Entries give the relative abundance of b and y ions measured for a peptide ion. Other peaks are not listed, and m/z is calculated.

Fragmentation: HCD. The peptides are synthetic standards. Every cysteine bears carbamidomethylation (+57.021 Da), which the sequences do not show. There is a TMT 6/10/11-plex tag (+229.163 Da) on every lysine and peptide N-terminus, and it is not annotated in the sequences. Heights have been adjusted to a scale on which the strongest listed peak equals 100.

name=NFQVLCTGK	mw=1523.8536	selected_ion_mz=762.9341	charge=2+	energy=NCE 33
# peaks
344.213, Intensität 67 "b1"
376.276, Intensität 83 "y1"
433.297, Intensität 50 "y2"
491.282, Intensität 50 "b2"
534.345, Intensität 33 "y3"
591.331, Intensität 17 "y8(2+)"
619.340, Intensität 100 "b3"
694.376, Intensität 67 "y4"
718.409, Intensität 67 "b4"
807.460, Intensität 67 "y5"
831.493, Intensität 33 "b5"
906.528, Intensität 33 "y6"
991.523, Intensität 17 "b6"
1034.587, Intensität 17 "y7"
1181.655, Intensität 17 "y8"
END

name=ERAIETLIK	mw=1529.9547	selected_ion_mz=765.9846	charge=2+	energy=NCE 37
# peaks
359.213, Intensität 11 "b1"
376.276, Intensität 100 "y1"
414.742, Intensität 2 "b5(2+)"
465.266, Intensität 2 "b6(2+)"
489.360, Intensität 33 "y2"
515.314, Intensität 24 "b2"
521.808, Intensität 6 "b7(2+)"
586.351, Intensität 5 "b3"
586.882, Intensität 23 "y8(2+)"
602.444, Intensität 9 "y3"
699.435, Intensität 4 "b4"
703.492, Intensität 20 "y4"
828.478, Intensität 19 "b5"
832.534, Intensität 9 "y5"
929.525, Intensität 4 "b6"
945.618, Intensität 5 "y6"
1016.655, Intensität 11 "y7"
1042.609, Intensität 14 "b7"
1155.693, Intensität 13 "b8"
1172.756, Intensität 2 "y8"
END

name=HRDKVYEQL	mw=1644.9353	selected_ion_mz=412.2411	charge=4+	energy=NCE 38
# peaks
132.102, Intensität 36 "y1"
184.118, Intensität 2 "b1(2+)"
213.457, Intensität 4 "b3(3+)"
262.169, Intensität 6 "b2(2+)"
319.682, Intensität 25 "b3(2+)"
332.543, Intensität 44 "b4(3+)"
365.566, Intensität 100 "b5(3+)"
367.229, Intensität 15 "b1"
419.920, Intensität 84 "b6(3+)"
462.935, Intensität 91 "b7(3+)"
498.311, Intensität 5 "b4(2+)"
505.621, Intensität 25 "b8(3+)"
547.845, Intensität 8 "b5(2+)"
629.377, Intensität 6 "b6(2+)"
638.357, Intensität 4 "b3"
693.898, Intensität 8 "b7(2+)"
END

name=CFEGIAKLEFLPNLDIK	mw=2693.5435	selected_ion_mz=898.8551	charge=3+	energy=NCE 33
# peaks
376.276, Intensität 45 "y1"
390.201, Intensität 17 "b1"
464.787, Intensität 8 "y6(2+)"
489.360, Intensität 64 "y2"
537.269, Intensität 6 "b2"
604.387, Intensität 17 "y3"
632.860, Intensität 30 "b7(2+)"
666.312, Intensität 15 "b3"
689.402, Intensität 23 "b8(2+)"
717.471, Intensität 9 "y4"
723.333, Intensität 10 "b4"
753.923, Intensität 74 "b9(2+)"
827.457, Intensität 83 "b10(2+)"
831.514, Intensität 9 "y5"
836.417, Intensität 15 "b5"
883.999, Intensität 77 "b11(2+)"
894.555, Intensität 4 "y11(2+)"
907.455, Intensität 10 "b6"
928.567, Intensität 100 "y6"
930.074, Intensität 7 "y12(2+)"
932.526, Intensität 2 "b12(2+)"
989.547, Intensität 9 "b13(2+)"
1015.127, Intensität 8 "y14(2+)"
1041.651, Intensität 15 "y7"
1046.089, Intensität 4 "b14(2+)"
1079.648, Intensität 5 "y15(2+)"
1103.603, Intensität 26 "b15(2+)"
1153.182, Intensität 4 "y16(2+)"
1160.145, Intensität 4 "b16(2+)"
1188.719, Intensität 15 "y8"
1264.712, Intensität 6 "b7"
1317.762, Intensität 8 "y9"
1377.797, Intensität 4 "b8"
1430.846, Intensität 6 "y10"
1506.839, Intensität 6 "b9"
1653.907, Intensität 6 "b10"
1766.992, Intensität 5 "b11"
END

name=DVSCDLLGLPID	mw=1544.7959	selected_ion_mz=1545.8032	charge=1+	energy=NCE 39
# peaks
247.129, Intensität 2 "y2"
344.182, Intensität 6 "y3"
345.197, Intensität 66 "b1"
444.266, Intensität 25 "b2"
531.298, Intensität 14 "b3"
691.328, Intensität 6 "b4"
806.355, Intensität 100 "b5"
919.439, Intensität 24 "b6"
1032.523, Intensität 11 "b7"
1089.545, Intensität 16 "b8"
1202.629, Intensität 2 "b9"
END

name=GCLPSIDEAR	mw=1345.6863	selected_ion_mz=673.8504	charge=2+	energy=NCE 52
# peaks
175.119, Intensität 100 "y1"
246.156, Intensität 78 "y2"
287.192, Intensität 44 "b1"
375.199, Intensität 34 "y3"
447.222, Intensität 85 "b2"
490.226, Intensität 3 "y4"
560.306, Intensität 30 "b3"
603.310, Intensität 1 "y5"
657.359, Intensität 2 "b4"
744.391, Intensität 6 "b5"
787.394, Intensität 3 "y7"
972.502, Intensität 1 "b7"
END

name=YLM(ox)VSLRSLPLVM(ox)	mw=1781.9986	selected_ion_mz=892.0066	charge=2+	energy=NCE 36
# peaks
166.053, Intensität 23 "y1"
265.122, Intensität 25 "y2"
393.234, Intensität 100 "b1"
475.258, Intensität 31 "y4"
506.318, Intensität 50 "b2"
554.823, Intensität 12 "b7(2+)"
588.343, Intensität 4 "y5"
598.339, Intensität 8 "b8(2+)"
653.353, Intensität 13 "b3"
654.881, Intensität 17 "b9(2+)"
703.407, Intensität 13 "b10(2+)"
752.421, Intensität 10 "b4"
759.949, Intensität 40 "b11(2+)"
809.484, Intensität 23 "b12(2+)"
839.453, Intensität 12 "b5"
952.538, Intensität 6 "b6"
1031.592, Intensität 4 "y9"
1130.660, Intensität 6 "y10"
1308.755, Intensität 6 "b9"
END

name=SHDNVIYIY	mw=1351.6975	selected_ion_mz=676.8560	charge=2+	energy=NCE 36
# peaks
182.081, Intensität 3 "y1"
295.165, Intensität 4 "y2"
317.202, Intensität 1 "b1"
342.169, Intensität 100 "b4(2+)"
391.703, Intensität 80 "b5(2+)"
448.245, Intensität 7 "b6(2+)"
454.261, Intensität 4 "b2"
569.288, Intensität 12 "b3"
683.331, Intensität 25 "b4"
782.399, Intensität 36 "b5"
784.424, Intensität 2 "y6"
895.484, Intensität 21 "b6"
1058.547, Intensität 5 "b7"
END

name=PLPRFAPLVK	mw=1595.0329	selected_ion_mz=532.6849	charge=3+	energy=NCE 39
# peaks
343.244, Intensität 32 "y4(2+)"
347.234, Intensität 64 "b4(2+)"
376.276, Intensität 80 "y1"
378.763, Intensität 3 "y5(2+)"
420.768, Intensität 14 "b5(2+)"
440.307, Intensität 60 "b2"
456.287, Intensität 21 "b6(2+)"
475.344, Intensität 76 "y2"
504.813, Intensität 13 "b7(2+)"
530.347, Intensität 5 "y7(2+)"
561.355, Intensität 27 "b8(2+)"
578.874, Intensität 20 "y8(2+)"
588.428, Intensität 30 "y3"
610.889, Intensität 18 "b9(2+)"
635.416, Intensität 10 "y9(2+)"
685.481, Intensität 100 "y4"
756.518, Intensität 18 "y5"
903.586, Intensität 11 "y6"
911.566, Intensität 6 "b6"
1121.703, Intensität 6 "b8"
1220.772, Intensität 5 "b9"
END

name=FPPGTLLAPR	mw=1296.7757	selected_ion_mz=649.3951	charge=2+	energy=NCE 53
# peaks
175.119, Intensität 62 "y1"
272.172, Intensität 56 "y2"
285.192, Intensität 5 "y5(2+)"
343.209, Intensität 30 "y3"
377.239, Intensität 100 "b1"
456.293, Intensität 22 "y4"
474.291, Intensität 14 "b2"
569.377, Intensität 13 "y5"
628.366, Intensität 18 "b4"
670.425, Intensität 6 "y6"
727.446, Intensität 17 "y7"
729.413, Intensität 22 "b5"
824.499, Intensität 22 "y8"
842.497, Intensität 5 "b6"
921.552, Intensität 10 "y9"
END

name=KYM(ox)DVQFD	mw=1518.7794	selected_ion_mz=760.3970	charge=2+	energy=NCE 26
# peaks
134.045, Intensität 2 "y1"
281.113, Intensität 6 "y2"
409.172, Intensität 4 "y3"
506.781, Intensität 49 "b4(2+)"
508.240, Intensität 2 "y4"
556.315, Intensität 19 "b5(2+)"
587.428, Intensität 7 "b1"
620.344, Intensität 100 "b6(2+)"
693.878, Intensität 71 "b7(2+)"
750.491, Intensität 2 "b2"
897.527, Intensität 1 "b3"
933.366, Intensität 2 "y7"
1012.554, Intensität 8 "b4"
1111.622, Intensität 12 "b5"
1239.681, Intensität 5 "b6"
END

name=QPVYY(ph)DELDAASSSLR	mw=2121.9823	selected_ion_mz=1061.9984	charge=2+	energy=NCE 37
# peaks
175.119, Intensität 22 "y1"
288.203, Intensität 4 "y2"
358.229, Intensität 100 "b1"
375.235, Intensität 7 "y3"
455.282, Intensität 7 "b2"
462.267, Intensität 5 "y4"
549.299, Intensität 9 "y5"
554.350, Intensität 18 "b3"
620.336, Intensität 6 "y6"
691.373, Intensität 49 "y7"
717.413, Intensität 7 "b4"
806.400, Intensität 6 "y8"
919.484, Intensität 9 "y9"
960.443, Intensität 3 "b5"
1048.527, Intensität 16 "y10"
1075.470, Intensität 5 "b6"
1163.554, Intensität 3 "y11"
1204.512, Intensität 4 "b7"
1317.597, Intensität 2 "b8"
1406.583, Intensität 2 "y12"
1432.624, Intensität 4 "b9"
1569.647, Intensität 3 "y13"
1748.762, Intensität 3 "b13"
1765.768, Intensität 8 "y15"
END